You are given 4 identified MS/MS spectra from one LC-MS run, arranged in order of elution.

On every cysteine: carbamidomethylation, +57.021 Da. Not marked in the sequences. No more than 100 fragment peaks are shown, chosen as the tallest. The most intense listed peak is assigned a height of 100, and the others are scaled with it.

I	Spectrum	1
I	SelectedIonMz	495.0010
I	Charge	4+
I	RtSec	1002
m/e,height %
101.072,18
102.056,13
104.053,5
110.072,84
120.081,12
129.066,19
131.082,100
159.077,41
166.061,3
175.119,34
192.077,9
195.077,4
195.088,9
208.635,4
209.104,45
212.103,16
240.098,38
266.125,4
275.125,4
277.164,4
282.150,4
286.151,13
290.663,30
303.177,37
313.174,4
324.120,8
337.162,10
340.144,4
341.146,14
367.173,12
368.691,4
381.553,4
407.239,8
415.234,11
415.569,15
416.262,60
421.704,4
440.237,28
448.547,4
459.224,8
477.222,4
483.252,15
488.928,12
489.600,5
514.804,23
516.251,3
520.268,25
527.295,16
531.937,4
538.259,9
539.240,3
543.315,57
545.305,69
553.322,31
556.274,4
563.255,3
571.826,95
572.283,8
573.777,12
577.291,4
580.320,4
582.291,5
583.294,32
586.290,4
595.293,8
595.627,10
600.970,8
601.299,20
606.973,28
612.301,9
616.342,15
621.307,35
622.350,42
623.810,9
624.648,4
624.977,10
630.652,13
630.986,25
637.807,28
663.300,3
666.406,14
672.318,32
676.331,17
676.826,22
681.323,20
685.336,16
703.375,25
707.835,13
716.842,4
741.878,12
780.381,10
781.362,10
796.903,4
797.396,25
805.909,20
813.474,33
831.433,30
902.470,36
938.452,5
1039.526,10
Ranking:
* SAAHQLQAMHAQSAELQR: confident, 99%
What each peak is:
| m/z | ion |
|---|---|
| 101.072 | imm Q |
| 102.056 | imm E |
| 104.053 | imm M |
| 110.072 | imm H |
| 131.082 | a2 |
| 159.077 | b2 |
| 175.119 | y1 |
| 208.635 | y3++ |
| 209.104 | int AH |
| 212.103 | b3-H2O |
| 266.125 | int HQ |
| 286.151 | y2-NH3 |
| 303.177 | y2 |
| 337.162 | int AHQ |
| 340.144 | int AMH |
| 367.173 | b4 |
| 368.691 | b7++ |
| 416.262 | y3 |
| 477.222 | b5-H2O |
| 520.268 | y9++ |
| 527.295 | y4-H2O |
| 538.259 | b10++ |
| 545.305 | y4 |
| 573.777 | b11++ |
| 583.294 | y15+++ |
| 606.973 | y16+++ |
| 612.301 | y11-H2O++ |
| 616.342 | y5 |
| 621.307 | y11++ |
| 630.652 | y17+++ |
| 630.986 | y17+++ iso1 |
| 637.807 | b12++ |
| 672.318 | b13-H2O++ |
| 676.331 | y12-H2O++ |
| 676.826 | y12-NH3++ |
| 681.323 | b13++ |
| 685.336 | y12++ |
| 703.375 | y6 |
| 707.835 | b14-H2O++ |
| 716.842 | b14++ |
| 741.878 | y13++ |
| 781.362 | b15++ |
| 796.903 | y14-H2O++ |
| 797.396 | y14-NH3++ |
| 805.909 | y14++ |
| 831.433 | y7 |
| 902.470 | y8 |
| 938.452 | b9 |
| 1039.526 | y9 |

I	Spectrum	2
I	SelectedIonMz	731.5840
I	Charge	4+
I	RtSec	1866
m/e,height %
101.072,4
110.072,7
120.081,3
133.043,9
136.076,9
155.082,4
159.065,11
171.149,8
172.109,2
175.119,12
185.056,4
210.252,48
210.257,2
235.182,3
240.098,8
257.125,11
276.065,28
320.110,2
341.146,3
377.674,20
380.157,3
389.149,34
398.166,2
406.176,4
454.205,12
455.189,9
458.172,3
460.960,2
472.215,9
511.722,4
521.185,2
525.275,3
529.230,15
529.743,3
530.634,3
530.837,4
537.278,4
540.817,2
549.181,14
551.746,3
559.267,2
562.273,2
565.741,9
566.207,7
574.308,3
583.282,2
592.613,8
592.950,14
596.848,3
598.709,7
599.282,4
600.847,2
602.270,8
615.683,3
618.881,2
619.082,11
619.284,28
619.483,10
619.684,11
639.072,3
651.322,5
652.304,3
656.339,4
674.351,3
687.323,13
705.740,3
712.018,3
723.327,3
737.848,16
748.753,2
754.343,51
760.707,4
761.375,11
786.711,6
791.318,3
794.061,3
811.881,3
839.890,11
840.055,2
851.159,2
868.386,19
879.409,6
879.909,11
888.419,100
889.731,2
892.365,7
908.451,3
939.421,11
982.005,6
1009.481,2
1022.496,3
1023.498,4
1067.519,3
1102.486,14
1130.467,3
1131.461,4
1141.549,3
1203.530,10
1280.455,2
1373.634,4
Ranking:
* Q(+0.98)GERCDLCKPGFTGLTYANPQGCHR: fairly confident, 95%
What each peak is:
| m/z | ion |
|---|---|
| 101.072 | imm Q |
| 110.072 | imm H |
| 120.081 | imm F |
| 133.043 | imm C(cam) |
| 136.076 | imm Y |
| 155.082 | int PG |
| 175.119 | y1 |
| 276.065 | int CD |
| 377.674 | y6++ |
| 389.149 | int CDL |
| 454.205 | b4-H2O |
| 455.189 | b4-NH3 |
| 472.215 | b4 |
| 529.230 | y4 |
| 549.181 | int CDLC |
| 551.746 | y9++ |
| 565.741 | b9-H2O++ |
| 592.613 | y16+++ |
| 592.950 | y16+++ iso1 |
| 602.270 | y10++ |
| 687.323 | y12++ |
| 737.848 | y13++ |
| 754.343 | y6 |
| 839.890 | y15++ |
| 868.386 | y7 |
| 879.409 | y16-H2O++ |
| 879.909 | y16-NH3++ |
| 888.419 | y16++ |
| 939.421 | y8 |
| 1102.486 | y9 |
| 1130.467 | b9-H2O |
| 1131.461 | b9-NH3 |
| 1203.530 | y10 |
| 1373.634 | y12 |

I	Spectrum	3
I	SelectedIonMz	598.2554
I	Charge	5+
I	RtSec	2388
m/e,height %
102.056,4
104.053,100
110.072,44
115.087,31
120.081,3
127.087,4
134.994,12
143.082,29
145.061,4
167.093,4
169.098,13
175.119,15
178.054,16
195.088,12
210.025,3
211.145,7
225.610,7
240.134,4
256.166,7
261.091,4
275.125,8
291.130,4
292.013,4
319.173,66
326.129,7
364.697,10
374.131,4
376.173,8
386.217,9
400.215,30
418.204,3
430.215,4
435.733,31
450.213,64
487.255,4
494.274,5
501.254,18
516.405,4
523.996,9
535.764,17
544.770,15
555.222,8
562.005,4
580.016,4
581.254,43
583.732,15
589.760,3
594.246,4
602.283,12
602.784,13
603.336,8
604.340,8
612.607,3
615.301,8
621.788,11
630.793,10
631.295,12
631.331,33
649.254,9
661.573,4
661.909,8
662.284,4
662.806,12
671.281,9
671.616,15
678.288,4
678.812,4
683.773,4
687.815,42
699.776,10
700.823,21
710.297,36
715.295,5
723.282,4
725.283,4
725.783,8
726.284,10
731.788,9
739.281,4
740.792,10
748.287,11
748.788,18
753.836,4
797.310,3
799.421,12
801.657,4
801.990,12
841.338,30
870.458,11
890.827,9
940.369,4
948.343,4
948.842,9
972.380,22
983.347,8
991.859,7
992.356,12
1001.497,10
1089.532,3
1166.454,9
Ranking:
* (+42.01)-ALTHHPAAMSNGNMNTMGHMMEMMGSR: fairly confident, 90%
What each peak is:
| m/z | ion |
|---|---|
| 102.056 | imm E |
| 104.053 | imm M |
| 110.072 | imm H |
| 175.119 | y1 |
| 225.610 | y4++ |
| 240.134 | int PAA |
| 291.130 | y5++ |
| 319.173 | y3 |
| 326.129 | int MGH |
| 376.173 | int THH |
| 450.213 | y4 |
| 555.222 | y9++ |
| 581.254 | y5 |
| 583.732 | y10++ |
| 649.254 | y11++ |
| 699.776 | y12++ |
| 710.297 | y6 |
| 748.287 | y13-NH3++ |
| 748.788 | y13-NH3++ iso1 |
| 841.338 | y7 |
| 972.380 | y8 |
| 1166.454 | y10 |

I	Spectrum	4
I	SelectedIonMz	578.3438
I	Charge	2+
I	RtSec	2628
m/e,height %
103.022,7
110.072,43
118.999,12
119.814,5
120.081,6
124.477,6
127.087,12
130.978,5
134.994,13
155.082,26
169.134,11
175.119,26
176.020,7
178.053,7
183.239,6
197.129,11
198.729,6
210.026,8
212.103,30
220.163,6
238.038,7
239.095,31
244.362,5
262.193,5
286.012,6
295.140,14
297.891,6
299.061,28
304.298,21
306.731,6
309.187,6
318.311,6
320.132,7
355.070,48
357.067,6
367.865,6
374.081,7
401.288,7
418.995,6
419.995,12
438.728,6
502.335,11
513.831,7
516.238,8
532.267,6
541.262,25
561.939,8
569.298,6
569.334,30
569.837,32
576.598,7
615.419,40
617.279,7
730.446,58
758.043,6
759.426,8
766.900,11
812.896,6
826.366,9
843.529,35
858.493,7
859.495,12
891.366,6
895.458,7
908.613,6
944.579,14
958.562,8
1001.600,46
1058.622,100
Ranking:
* PGGTLDLTLIR: confident, 99%
What each peak is:
| m/z | ion |
|---|---|
| 127.087 | a2 |
| 155.082 | b2 |
| 175.119 | y1 |
| 212.103 | b3 |
| 295.140 | b4-H2O |
| 401.288 | y3 |
| 502.335 | y4 |
| 541.262 | b6 |
| 569.334 | precursor-H2O++ |
| 569.837 | precursor-H2O++ iso1 |
| 615.419 | y5 |
| 730.446 | y6 |
| 843.529 | y7 |
| 944.579 | y8 |
| 1001.600 | y9 |
| 1058.622 | y10 |

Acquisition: The specimen is from Homo sapiens. Sample conditions: strain: U2OS; material: cells; method: Q Exactive HF; fraction: F5. The fragmentation method was HCD.